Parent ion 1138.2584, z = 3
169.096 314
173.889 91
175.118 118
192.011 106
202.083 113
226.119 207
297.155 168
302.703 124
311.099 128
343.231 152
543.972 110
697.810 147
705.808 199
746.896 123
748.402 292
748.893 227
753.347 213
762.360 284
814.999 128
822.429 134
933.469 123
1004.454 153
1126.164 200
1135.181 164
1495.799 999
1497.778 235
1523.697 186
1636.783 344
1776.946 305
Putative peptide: ESSNVVHDVSNQNLLPAIPQAVEAIVDTEPVK - 60% or anything else - 40%
Matched peaks:
169.096 314 int PA
173.889 91 ?
175.118 118 ?
192.011 106 ?
202.083 113 int SN
226.119 207 int PQ
297.155 168 int PQA
302.703 124 ?
311.099 128 ?
343.231 152 y3
543.972 110 ?
697.810 147 ?
705.808 199 b13²⁺
746.896 123 ?
748.402 292 y14²⁺
748.893 227 ?
753.347 213 b7
762.360 284 b14²⁺
814.999 128 ?
822.429 134 ?
933.469 123 ?
1004.454 153 ?
1126.164 200 ?
1135.181 164 ?
1495.799 999 y14
1497.778 235 ?
1523.697 186 b14
1636.783 344 b15
1776.946 305 y17

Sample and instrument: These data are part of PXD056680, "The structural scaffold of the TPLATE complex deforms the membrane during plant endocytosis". The analysed material came from Arabidopsis thaliana. Digestion: trypsin.